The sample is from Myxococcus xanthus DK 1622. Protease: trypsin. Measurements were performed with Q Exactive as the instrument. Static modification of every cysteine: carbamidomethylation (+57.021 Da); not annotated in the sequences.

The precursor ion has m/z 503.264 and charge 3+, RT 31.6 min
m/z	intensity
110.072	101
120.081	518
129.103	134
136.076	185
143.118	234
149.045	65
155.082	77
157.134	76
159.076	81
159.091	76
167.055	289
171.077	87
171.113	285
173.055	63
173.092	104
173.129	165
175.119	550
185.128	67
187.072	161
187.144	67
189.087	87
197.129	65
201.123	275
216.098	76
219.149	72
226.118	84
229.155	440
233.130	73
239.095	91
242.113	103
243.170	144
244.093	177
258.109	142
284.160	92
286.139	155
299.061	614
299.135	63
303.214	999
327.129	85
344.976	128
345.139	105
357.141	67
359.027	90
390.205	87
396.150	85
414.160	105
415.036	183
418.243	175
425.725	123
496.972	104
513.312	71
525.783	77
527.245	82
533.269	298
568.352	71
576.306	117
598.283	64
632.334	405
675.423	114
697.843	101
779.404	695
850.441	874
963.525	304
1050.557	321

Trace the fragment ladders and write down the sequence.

The precursor appears at m/z 503.264 with charge 3+; its neutral mass is 1506.770 Da.

y series | from C-terminus | start H2O + H+ (19.018):
y1 175.119: +156.101 = R
y2 303.214: +128.095 = K
y3 418.243: +115.029 = D
y4 533.269: +115.026 = D
y5 632.334: +99.065 = V
y6 779.404: +147.070 = F
y7 850.441: +71.037 = A
y8 963.525: +113.084 = L/I
y9 1050.557: +87.032 = S
Step from the final y ion to the whole peptide (MH+): 457.22 = residues not identified by this step

b series from the N-terminal end, starting value H+ (1.007):
b2 171.113: +170.106 = a gap that fits A + V, or G + L/I (order open)
b3 286.139: +115.026 = D

From b 286.139, y 1050.557 and the neutral mass: 172.09 = a gap that fits A + T (order open)

From these steps alone: [170.106 Da]D[172.09 Da]SLAFVDDKR. I and L are not distinguished.

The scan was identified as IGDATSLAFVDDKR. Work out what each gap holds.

- IG: calculated 170.106, observed 170.106
- AT: calculated 172.085, observed 172.09
The whole peptide comes to 1506.768 Da, against 1506.770 measured.

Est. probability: 99%
Matched peaks:
175.119: y1+
303.214: y2+
418.243: y3+
533.269: y4+
632.334: y5+
779.404: y6+
390.205: y6++
850.441: y7+
425.725: y7++
963.525: y8+
1050.557: y9+
525.783: y9++
576.306: y10++
697.843: y13++
171.113: b2+
286.139: b3+
527.245: b6-H2O+
143.118: a2+
155.082: internal-AT-H2O
157.134: internal-LA-CO
159.076: internal-DA-CO
171.077: internal-TS-H2O
173.055: internal-GD
173.092: internal-AT
173.129: internal-SL-CO
185.128: internal-LA
187.072: internal-DA
189.087: internal-TS
201.123: internal-SL
244.093: internal-GDA
345.139: internal-GDAT
120.081: immonium F